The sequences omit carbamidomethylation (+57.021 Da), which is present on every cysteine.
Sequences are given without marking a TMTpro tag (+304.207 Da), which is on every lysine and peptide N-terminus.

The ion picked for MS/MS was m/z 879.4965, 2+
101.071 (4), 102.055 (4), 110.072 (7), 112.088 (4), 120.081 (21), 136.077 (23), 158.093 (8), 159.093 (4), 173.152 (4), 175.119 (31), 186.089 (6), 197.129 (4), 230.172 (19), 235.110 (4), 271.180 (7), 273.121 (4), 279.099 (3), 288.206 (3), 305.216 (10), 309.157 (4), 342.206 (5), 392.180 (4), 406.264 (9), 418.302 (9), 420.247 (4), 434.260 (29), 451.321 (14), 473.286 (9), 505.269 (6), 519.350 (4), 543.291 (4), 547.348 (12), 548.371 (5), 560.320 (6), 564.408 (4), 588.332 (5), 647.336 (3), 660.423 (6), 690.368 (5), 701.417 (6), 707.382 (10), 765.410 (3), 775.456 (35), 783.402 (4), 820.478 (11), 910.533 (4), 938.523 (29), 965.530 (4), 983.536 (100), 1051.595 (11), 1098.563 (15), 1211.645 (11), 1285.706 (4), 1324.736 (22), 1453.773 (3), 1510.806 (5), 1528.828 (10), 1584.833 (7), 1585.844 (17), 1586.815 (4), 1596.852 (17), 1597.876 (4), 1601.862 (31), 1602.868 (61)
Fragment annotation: 175.119 [y1 +R], 288.206 [y2 +I], 473.286 [y4 +GQ], 560.320 [y5 +S], 707.382 [y6 +F], 820.478 [y7 +I], 983.536 [y8 +Y], 1098.563 [y9 +D], 1211.645 [y10 +L], 1324.736 [y11 +I], 434.260 [b1 +E], 547.348 [b2 +I], 660.423 [b3 +L], 775.456 [b4 +D], 938.523 [b5 +Y], 1051.595 [b6 +I], 1285.706 [b8 +FS], 158.093 [y1-NH3], 271.180 [y2-NH3], 543.291 [y5-NH3], 690.368 [y6-NH3], 965.530 [y8-H2O], 1453.773 [b10-NH3], 406.264 [a1], 519.350 [a2], 186.089 [internal GQ], 235.110 [internal FS], 273.121 [internal SGQ], 279.099 [internal DY], 342.206 [internal ILD], 505.269 [internal ILDY], 101.071 [imm Q], 102.055 [imm E], 112.088 [imm R-NH3], 120.081 [imm F], 136.077 [imm Y], 305.216 [cleaved tag]
Call: EILDYIFSGQIR
Match confidence: almost certain, 99%
Precursor error: +5.7 ppm | Intensity explained: 65% | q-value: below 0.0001 | Organism: Mus musculus | Precursor neutral mass: 1756.978 Da

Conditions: The sample originates from Mus musculus. Proteins were cut into peptides with trypsin. Note that the instrument was Orbitrap Fusion Lumos.